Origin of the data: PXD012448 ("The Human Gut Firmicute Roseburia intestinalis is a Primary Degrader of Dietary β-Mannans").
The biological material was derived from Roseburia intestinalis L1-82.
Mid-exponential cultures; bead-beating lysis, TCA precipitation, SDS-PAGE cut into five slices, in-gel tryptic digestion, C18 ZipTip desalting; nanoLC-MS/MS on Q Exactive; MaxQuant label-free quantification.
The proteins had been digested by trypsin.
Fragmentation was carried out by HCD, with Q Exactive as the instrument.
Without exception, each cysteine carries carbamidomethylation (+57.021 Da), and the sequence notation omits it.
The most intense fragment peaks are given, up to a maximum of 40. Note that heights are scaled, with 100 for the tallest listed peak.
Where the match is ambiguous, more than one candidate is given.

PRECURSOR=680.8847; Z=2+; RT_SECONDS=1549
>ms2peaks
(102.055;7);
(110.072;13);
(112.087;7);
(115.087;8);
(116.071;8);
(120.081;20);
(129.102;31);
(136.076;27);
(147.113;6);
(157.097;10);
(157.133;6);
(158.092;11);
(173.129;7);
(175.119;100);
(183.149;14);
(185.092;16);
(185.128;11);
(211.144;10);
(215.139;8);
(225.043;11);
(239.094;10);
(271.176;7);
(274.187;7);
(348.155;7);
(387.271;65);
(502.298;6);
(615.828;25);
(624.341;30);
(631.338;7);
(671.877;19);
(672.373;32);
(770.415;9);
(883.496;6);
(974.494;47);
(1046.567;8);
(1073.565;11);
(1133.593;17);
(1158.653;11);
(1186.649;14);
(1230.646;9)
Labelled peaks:
- 175.119: y1
- 387.271: y3
- 502.298: y4
- 631.338: y5
- 624.341: y10²⁺
- 211.144: b2
- 974.494: b8
- 1073.565: b9
- 1186.649: b10
- 158.092: y1-NH3
- 271.176: y2-NH3
- 770.415: y6-NH3
- 883.496: y7-NH3
- 1046.567: y8-NH3
- 1133.593: y9-NH3
- 1230.646: y10-NH3
- 615.828: y10-NH3²⁺
- 183.149: a2
- 1158.653: a10
- 671.877: p-H2O²⁺
- 672.373: p-NH3²⁺
- 157.097: internal PS-CO
- 185.092: internal PS
- 348.155: internal PSY
- 102.055: immonium E
- 112.087: immonium R-NH3
- 136.076: immonium Y
Call: IPSYIREDVLR [99%]
PTMs: none
Calculated monoisotopic mass: 1359.7510 Da
Share of listed intensity explained: 78%
Backbone bonds with an ion: 7 of 10
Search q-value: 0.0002
Protein match: Aspartate carbamoyltransferase (pyrB, A0AAQ2UB41)
Position in protein: 189-199
Residues the ladder does not order: S3-R6